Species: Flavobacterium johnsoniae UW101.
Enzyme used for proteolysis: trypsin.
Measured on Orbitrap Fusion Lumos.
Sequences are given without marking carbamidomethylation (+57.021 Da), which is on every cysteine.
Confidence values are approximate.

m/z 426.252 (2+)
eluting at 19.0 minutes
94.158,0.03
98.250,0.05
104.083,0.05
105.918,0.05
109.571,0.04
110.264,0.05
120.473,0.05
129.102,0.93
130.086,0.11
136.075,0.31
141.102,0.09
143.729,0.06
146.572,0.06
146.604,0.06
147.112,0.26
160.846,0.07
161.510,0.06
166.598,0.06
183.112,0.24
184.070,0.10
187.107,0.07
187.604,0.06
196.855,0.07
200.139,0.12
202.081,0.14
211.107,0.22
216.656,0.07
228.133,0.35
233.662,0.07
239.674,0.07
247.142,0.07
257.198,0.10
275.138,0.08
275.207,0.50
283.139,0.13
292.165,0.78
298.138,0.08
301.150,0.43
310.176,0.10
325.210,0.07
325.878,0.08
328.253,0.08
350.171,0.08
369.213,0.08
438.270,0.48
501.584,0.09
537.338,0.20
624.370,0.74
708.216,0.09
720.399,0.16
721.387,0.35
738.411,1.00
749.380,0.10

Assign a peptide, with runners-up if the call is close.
{"INSVYKK": 0.99}

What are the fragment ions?
- y6, 738.411
- y1-H2O, 129.102
- internal YK, 292.165
- y5, 624.370
- y2, 275.207
- y3, 438.270
- internal NSV, 301.150
- b2, 228.133
- y6-NH3, 721.387
- immonium Y, 136.075
- y1, 147.112
- b2-NH3, 211.107
- y4, 537.338
- y6-H2O, 720.399
- internal NS, 202.081
- internal NSV-H2O, 283.139
- a2, 200.139
- y1-NH3, 130.086
- y2-H2O, 257.198
- internal NS-H2O, 184.070
- b3-NH3, 298.138
- internal SVY, 350.171
- internal SV, 187.107

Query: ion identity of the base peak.
Ion y6 is the peak at m/z 738.411: the last 6 residues (NSVYKK), charge 1+.